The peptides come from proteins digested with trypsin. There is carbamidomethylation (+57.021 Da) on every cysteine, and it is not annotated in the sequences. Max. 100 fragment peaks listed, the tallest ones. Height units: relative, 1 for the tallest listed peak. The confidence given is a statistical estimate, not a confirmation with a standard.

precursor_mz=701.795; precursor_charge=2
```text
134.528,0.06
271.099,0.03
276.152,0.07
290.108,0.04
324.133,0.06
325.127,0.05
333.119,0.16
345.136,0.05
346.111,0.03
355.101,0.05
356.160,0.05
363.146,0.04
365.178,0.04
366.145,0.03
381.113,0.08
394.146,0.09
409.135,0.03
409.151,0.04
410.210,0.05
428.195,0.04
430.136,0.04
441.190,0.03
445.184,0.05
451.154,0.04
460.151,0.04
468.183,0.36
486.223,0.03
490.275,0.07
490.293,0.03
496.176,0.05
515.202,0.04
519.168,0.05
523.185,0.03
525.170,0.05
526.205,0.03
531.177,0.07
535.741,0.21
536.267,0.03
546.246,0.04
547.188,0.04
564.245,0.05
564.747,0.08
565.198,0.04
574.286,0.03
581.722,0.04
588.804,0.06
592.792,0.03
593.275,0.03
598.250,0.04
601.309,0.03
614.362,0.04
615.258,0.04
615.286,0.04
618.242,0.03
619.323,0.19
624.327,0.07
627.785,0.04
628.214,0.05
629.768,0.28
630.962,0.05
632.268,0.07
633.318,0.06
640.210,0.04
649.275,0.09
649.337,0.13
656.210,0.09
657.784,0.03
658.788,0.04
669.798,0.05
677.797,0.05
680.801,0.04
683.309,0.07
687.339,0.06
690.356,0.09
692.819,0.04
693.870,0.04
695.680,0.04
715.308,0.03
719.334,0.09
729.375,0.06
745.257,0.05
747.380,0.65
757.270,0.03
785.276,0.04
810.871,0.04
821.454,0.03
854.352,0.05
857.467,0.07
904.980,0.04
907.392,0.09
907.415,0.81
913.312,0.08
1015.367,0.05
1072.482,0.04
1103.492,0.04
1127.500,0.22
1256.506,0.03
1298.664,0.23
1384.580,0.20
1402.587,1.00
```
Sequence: SGMGYCGAETIEK - near certain
Chemical formula: C57H91N15O22S2; Calculated monoisotopic mass: 1401.5905 Da; Backbone bonds with an ion: 10 of 12; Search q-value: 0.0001; Neutral mass: 1401.575 Da
What each peak is: 276.15 (y2+); 490.29 (y4+); 619.32 (y5+); 690.36 (y6+); 747.38 (y7+); 907.42 (y8+); 535.74 (y9++); 1127.50 (y10+); 564.25 (y10++); 629.77 (y11++); 333.12 (b4+); 496.18 (b5+); 656.21 (b6+); 913.31 (b9+); 1256.51 (b12+); 601.31 (y5-H2O+); 729.38 (y7-H2O+); 649.28 (y12-H2O++); 468.18 (a5+); 628.21 (a6+); 1402.59 (parent+); 409.15 (int. GMGY)